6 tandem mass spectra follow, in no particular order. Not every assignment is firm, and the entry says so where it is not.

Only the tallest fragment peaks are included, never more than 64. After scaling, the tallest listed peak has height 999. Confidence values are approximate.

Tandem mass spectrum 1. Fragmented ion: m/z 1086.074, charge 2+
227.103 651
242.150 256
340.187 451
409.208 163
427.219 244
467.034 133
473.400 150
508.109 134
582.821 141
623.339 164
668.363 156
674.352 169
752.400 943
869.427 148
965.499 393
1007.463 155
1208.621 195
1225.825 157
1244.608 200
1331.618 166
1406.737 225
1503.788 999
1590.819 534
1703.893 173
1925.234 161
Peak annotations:
* 227.10 = internal PE
* 242.15 = b(2)
* 340.19 = internal PEI
* 427.22 = internal PEIS
* 623.34 = y(5)
* 668.36 = b(6)
* 752.40 = y(14)^2+
* 965.50 = y(18)^2+
* 1208.62 = y(11)
* 1406.74 = y(13)
* 1503.79 = y(14)
* 1590.82 = y(15)
* 1703.89 = y(16)
What it could be:
1) LQPEISPPTGNLAMVFTDIK - 90%
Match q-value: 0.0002 | Neutral mass: 2170.133 Da | Residues whose order the peaks leave open: L1-Q2, P3-E4, P8-T9, G10-V15, F16-K20

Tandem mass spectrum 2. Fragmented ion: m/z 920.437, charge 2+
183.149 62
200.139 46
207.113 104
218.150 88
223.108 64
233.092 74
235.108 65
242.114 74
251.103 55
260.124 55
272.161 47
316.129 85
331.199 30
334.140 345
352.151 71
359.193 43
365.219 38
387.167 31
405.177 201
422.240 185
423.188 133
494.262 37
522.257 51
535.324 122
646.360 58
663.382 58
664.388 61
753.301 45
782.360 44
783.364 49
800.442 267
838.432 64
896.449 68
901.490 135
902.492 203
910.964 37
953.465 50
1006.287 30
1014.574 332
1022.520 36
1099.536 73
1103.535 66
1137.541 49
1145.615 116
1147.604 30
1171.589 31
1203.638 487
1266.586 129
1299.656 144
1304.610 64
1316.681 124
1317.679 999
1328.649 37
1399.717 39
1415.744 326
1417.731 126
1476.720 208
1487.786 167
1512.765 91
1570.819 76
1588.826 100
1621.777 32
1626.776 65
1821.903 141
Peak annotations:
* 207.11 = a(2)
* 235.11 = b(2)
* 1022.52 = y(8)
* 1137.54 = y(9)
* 1266.59 = y(10)
* 1476.72 = y(12)
What it could be:
1) AYEPIEDDENLQYIK - 90%
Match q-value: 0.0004 | Neutral mass: 1838.859 Da | Residues whose order the peaks leave open: A1-Y2, P4-I5, D8-K15

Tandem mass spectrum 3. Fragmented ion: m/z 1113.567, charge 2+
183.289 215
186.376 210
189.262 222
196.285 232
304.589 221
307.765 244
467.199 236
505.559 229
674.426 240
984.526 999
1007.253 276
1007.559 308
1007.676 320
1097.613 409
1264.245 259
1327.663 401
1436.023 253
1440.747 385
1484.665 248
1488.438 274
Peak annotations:
* 984.53 = y(8)
* 1097.61 = y(9)
* 1327.66 = y(11)
* 1440.75 = y(12)
What it could be:
1) ISIEDDLLDDIPDWNIIAR - 60%
Neutral mass: 2225.119 Da

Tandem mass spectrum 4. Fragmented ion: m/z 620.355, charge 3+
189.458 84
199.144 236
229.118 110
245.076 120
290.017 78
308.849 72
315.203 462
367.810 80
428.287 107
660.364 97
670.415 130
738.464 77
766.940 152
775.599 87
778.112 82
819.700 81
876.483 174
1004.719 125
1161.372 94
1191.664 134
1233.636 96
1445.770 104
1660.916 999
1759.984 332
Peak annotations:
* 199.14 = b(2)
* 1660.92 = y(14)
* 1759.98 = y(15)
What it could be:
1) VVKRTYGVSTTEIIHR - 60%
Neutral mass: 1858.043 Da

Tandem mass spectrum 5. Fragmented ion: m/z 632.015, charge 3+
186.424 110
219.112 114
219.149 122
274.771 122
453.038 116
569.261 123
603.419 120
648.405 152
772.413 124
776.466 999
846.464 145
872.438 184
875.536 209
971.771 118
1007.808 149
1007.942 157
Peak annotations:
* 219.11 = internal AF
* 569.26 = b(5)-H2O
* 648.41 = y(5)
* 776.47 = y(7)
* 872.44 = b(8)
* 875.54 = y(8)
What it could be:
1) LEDQTLTAFVGAFQLIK - 90%
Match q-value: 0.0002 | Neutral mass: 1893.023 Da | Residues whose order the peaks leave open: L1-A8, G11-A12, F13-K17

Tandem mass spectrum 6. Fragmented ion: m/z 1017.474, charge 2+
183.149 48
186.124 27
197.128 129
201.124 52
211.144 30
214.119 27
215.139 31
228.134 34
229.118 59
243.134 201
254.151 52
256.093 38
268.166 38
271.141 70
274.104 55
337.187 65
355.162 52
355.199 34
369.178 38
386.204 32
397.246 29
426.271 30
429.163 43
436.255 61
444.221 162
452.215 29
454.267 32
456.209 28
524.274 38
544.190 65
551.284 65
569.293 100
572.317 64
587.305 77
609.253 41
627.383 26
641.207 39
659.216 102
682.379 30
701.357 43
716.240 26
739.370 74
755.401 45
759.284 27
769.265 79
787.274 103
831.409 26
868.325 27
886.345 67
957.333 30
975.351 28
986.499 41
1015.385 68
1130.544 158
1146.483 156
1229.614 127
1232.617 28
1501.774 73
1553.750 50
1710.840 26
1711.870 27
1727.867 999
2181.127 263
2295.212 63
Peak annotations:
* 243.13 = y(2)-H2O
* 256.09 = b(3)-H2O
* 274.10 = b(3)
* 355.16 = b(4)-H2O
* 456.21 = b(5)-H2O
* 569.29 = b(6)-H2O
* 587.31 = b(6)
* 682.38 = b(7)-H2O
* 1146.48 = y(11)
What it could be:
1) GDTVTLISTPSEDDDGAVEI - 60%
Neutral mass: 2032.933 Da

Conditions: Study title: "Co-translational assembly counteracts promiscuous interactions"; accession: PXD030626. The specimen is from Saccharomyces cerevisiae. Proteolysis: trypsin. Instrument = Orbitrap Fusion Lumos. The software merged each recognised isotope cluster into one peak at charge 1.